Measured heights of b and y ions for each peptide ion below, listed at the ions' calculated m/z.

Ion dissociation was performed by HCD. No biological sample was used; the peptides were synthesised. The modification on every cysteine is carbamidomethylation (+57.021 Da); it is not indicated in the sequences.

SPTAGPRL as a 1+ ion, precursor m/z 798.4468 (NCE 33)
185.092 256 b2
286.140 256 b3
357.177 232 b4
385.256 349 y3
414.198 488 b5
442.277 488 y4
513.314 720 y5
667.352 999 b7

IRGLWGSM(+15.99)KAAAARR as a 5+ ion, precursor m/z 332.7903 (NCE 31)
135.600 10 b2^2
164.111 20 b3^2
175.119 480 y1
201.632 10 y3^2
237.151 60 y4^2
248.493 20 y7^3
270.192 170 b2
272.669 250 y5^2
297.504 80 y8^3
308.188 999 y6^2
313.692 60 b5^2
326.515 100 y9^3
327.214 559 b3
331.220 20 y2
345.522 190 y10^3
372.235 789 y7^2
402.257 40 y3
407.549 20 y11^3
440.298 569 b4
445.753 100 y8^2
473.294 80 y4
489.269 30 y9^2
517.780 100 y10^2
544.331 110 y5
615.369 100 y6

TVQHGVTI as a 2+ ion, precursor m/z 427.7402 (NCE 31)
132.102 999 y1
201.123 290 b2
233.150 829 y2
329.182 80 b3
362.193 110 b7^2
466.241 230 b4
523.262 749 b5
622.331 759 b6
723.378 230 b7

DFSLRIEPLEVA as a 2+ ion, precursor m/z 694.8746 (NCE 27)
189.123 599 y2
263.103 60 b2
318.166 50 y3
350.135 30 b3
431.227 30 b7^2
479.753 260 b8^2
528.303 260 y5
536.295 170 b9^2
600.817 729 b10^2
619.320 50 b5
650.351 180 b11^2
657.345 20 y6
732.404 60 b6
861.446 639 b7
926.531 20 y8
958.499 30 b8
1071.583 290 b9
1126.647 40 y10
1200.626 999 b10

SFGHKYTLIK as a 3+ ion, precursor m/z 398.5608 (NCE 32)
147.113 999 y1
187.144 130 y3^2
235.108 130 b2
260.197 450 y2
292.129 20 b3
373.281 140 y3
383.247 20 y6^2
429.188 50 b4
451.777 310 y7^2
467.743 20 b8^2
474.329 200 y4
480.287 519 y8^2
553.821 160 y9^2
557.283 50 b5
637.392 310 y5
720.346 30 b6
765.487 410 y6
821.394 30 b7
902.546 10 y7
934.478 20 b8